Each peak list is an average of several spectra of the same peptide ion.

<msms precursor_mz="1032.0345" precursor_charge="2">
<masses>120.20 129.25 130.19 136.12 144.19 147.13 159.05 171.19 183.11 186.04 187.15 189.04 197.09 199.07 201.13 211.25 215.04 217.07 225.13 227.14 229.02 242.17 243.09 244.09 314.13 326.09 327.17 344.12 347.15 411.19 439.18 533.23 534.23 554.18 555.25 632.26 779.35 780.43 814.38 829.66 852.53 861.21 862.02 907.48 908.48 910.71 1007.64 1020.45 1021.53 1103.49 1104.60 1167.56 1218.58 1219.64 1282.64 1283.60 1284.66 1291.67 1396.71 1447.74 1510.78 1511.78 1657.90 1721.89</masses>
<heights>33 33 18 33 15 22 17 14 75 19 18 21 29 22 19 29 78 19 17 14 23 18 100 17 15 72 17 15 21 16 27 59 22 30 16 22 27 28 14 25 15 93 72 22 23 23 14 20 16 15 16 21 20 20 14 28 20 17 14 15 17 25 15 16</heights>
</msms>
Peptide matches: {"ELVPIDLDM(ox)LQ(deam)FVGESLK": 0.99}
Modified residues: oxidation on M9 and deamidation on Q11; Calculated monoisotopic mass: 2062.0544 Da; Bond coverage: 13 of 17
Annotated peaks: Imm-F 120.20, y1+ 147.13, a2+ 215.04, b2-H2O+ 225.13, y2-H2O+ 242.17, b2+ 243.09, a3+ 314.13, y3+ 347.15, a4+ 411.19, b4+ 439.18, y5+ 533.23, y6+ 632.26, y7+ 779.35, b7+ 780.43, y15-H2O++ 852.53, y15++ 861.21, y8+ 908.48, y9+ 1021.53, y11+ 1283.60, y12+ 1396.71, y13+ 1511.78, y15+ 1721.89

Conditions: organism=Zea mays. Peptides were fragmented with HCD. Low-resolution MS/MS; allow 0.5 m/z on fragment masses.